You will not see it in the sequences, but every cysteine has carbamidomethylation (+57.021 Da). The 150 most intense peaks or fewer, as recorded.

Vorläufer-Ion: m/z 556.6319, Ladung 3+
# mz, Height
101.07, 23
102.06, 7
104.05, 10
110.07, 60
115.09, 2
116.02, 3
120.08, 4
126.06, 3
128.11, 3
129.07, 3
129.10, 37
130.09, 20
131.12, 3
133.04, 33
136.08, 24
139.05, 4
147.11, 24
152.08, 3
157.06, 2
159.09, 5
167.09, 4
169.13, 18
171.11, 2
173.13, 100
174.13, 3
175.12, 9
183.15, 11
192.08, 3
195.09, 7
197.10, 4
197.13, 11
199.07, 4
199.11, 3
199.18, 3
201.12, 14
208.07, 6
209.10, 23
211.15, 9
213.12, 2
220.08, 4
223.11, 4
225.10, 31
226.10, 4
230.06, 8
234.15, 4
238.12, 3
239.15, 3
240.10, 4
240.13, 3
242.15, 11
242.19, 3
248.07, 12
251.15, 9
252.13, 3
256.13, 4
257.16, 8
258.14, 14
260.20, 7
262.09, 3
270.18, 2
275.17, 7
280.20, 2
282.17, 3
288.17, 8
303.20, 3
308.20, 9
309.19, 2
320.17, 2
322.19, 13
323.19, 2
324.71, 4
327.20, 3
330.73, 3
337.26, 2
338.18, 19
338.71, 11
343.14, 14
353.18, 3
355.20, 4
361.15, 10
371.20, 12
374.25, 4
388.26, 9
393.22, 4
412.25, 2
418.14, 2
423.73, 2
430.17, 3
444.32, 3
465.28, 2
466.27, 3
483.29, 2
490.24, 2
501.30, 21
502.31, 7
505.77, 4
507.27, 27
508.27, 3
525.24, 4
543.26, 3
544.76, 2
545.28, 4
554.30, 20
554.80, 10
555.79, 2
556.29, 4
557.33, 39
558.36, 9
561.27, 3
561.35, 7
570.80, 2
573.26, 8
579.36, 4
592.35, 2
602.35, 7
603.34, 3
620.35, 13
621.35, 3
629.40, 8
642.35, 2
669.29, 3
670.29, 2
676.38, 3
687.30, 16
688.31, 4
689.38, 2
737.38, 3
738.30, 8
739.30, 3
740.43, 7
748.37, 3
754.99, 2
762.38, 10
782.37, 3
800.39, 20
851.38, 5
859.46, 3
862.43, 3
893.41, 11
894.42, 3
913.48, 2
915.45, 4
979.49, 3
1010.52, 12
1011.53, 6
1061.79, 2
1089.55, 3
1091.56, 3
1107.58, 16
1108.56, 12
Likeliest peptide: SHLKLPVMCTPTGVK
Conf.: fairly confident
Lower-ranked matches: -
Modified residues: only the fixed ones
Calculated monoisotopic mass: 1666.8899 Da
Precursor mass error: -9.6 ppm
Intensity explained: 31%
From protein: Phosphoacetylglucosamine mutase (NCU07458, Q7SD48)
Taxon: Neurospora crassa
Neutral mass: 1666.874 Da
Residues the ladder does not order: S1-H2, P11-T12, G13-V14
Peak labels: 110.07 Imm-H, 129.10 y1-H2O+, 133.04 Imm-C(cam), 225.10 b2+, 147.11 y1+, 501.30 y5+, 130.09 y1-NH3+, 338.18 b3+, 258.14 TGV internal, 893.41 y8+, 242.15 y5-H2O++, 338.71 b6++, 762.38 y7+, 104.05 Imm-M, 561.35 b5-H2O+, 602.35 y6+, 502.31 y5+ isotope, 355.20 PTGV internal, 545.28 y10++, 579.36 b5+, 256.13 PTG internal, 197.10 a2+, 226.10 b2+ isotope, 603.34 y6+ isotope, 1089.55 y10+, 466.27 b4+, 894.42 y8+ isotope, 303.20 y3+, 240.13 TGV-H2O internal, 238.12 PTG-H2O internal, 483.29 y5-H2O+, 320.17 b3-H2O+

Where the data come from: The biological source of the sample is Neurospora crassa. Sample conditions: strain: FGSC 2489; genotype: wild type; medium: Vogel's salts, pre-grown on 2% sucrose; treatment: D-xylose; dose: 2 mM; time: 2 minute. Digest: trypsin. Spectrometer: Q Exactive.